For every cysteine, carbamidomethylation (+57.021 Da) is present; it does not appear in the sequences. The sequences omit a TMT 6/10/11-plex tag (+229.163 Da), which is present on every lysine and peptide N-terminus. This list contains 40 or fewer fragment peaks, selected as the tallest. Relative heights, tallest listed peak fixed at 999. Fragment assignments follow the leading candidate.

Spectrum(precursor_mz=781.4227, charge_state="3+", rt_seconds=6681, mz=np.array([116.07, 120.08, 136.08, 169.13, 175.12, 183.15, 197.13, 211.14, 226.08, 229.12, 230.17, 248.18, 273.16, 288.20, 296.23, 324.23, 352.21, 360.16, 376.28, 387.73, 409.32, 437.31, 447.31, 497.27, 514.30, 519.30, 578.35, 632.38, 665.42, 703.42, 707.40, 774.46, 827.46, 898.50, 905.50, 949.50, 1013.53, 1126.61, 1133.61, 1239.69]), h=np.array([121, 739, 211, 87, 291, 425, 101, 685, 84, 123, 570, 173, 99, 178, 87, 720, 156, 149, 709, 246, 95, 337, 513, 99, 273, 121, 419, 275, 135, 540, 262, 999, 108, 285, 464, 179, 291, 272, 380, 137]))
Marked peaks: 376.28 y1+; 447.31 y2+; 578.35 y3+; 707.40 y4+; 949.50 y6+; 1013.53 y16++; 519.30 b3+; 632.38 b4+; 703.42 b5+; 774.46 b6+; 905.50 b7+; 1133.61 b9+; 229.12 int. ID; 360.16 int. MID; 120.08 imm(F); 230.17 intact tag
Candidates, best first:
1) STTLAAMIDFINQEMAK - near certain
Monoisotopic mass: 2341.2427 Da
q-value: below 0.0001
Protein: Twitching motility protein (Synpcc7942_2349, Q31KP0)
Species: Synechococcus elongatus
Observed mass: 2341.246 Da

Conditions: Taxonomy: Synechococcus elongatus PCC 7942 = FACHB-805. Conditions of this sample: strain: PCC 7942. Proteins were subjected to digestion with trypsin. Which instrument? Q Exactive HF.